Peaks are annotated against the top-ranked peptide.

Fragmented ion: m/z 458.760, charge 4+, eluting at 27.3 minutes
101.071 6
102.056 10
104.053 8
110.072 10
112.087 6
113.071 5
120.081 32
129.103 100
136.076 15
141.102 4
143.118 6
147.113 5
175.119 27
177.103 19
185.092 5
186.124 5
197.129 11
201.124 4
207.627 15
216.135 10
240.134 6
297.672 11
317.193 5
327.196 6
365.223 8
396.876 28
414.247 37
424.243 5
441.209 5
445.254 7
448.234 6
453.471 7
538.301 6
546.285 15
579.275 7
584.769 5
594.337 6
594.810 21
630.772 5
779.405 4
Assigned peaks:
m/z 175.119: y1
m/z 317.193: y3
m/z 414.247: y4
m/z 207.627: y4 2+
m/z 424.243: y8 2+
m/z 538.301: y10 2+
m/z 240.134: int(PAA)
m/z 102.056: imm. E
m/z 112.087: imm. R-NH3
m/z 120.081: imm. F
Best candidate: GRSTGKGIVEFASKPAAR
Confidence in the match: probable
Runners-up: none in contention
Theoretical neutral mass: 1831.0064 Da
Matched intensity: 30%
Backbone bonds with an ion: 5 of 17
Species: Homo sapiens
Measured neutral mass: 1831.011 Da
Stretches of unproven order: G1-I8, V9-E10, F11-K14

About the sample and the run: The sample was sourced from Homo sapiens. Experimental condition: strain: K562; material: cytoplasmic fraction; extract: total protein; method: nanoLC-MS/MS Q Exactive Plus, data-dependent; fraction: unfractionated. For digestion, trypsin was used. Fragmentation by HCD.